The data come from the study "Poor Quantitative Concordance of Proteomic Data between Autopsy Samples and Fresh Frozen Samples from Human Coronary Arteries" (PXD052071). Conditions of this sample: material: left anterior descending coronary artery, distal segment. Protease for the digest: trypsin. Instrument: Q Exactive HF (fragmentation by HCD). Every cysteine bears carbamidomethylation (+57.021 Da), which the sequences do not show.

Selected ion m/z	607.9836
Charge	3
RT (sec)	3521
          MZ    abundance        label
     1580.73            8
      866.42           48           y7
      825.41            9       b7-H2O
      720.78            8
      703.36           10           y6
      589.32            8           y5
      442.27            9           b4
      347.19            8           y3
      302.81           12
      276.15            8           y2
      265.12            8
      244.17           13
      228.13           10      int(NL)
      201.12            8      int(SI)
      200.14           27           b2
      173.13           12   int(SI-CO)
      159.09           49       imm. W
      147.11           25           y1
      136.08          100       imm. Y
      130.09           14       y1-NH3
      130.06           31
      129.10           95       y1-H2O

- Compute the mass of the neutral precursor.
  1820.929 Da; that is (m/z − 1.00728) times 3.

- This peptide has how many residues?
  It has 15 residues.

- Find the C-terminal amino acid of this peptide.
  K = lysine.

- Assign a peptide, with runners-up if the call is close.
  AKELWQSIYNLEAEK
Conf.: near certain, 99%
Close rivals: none found

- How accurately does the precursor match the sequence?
  The m/z should be 607.9842 in theory, so the error is -1.0 ppm.

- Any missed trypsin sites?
  Yes: after K2 (1 in all).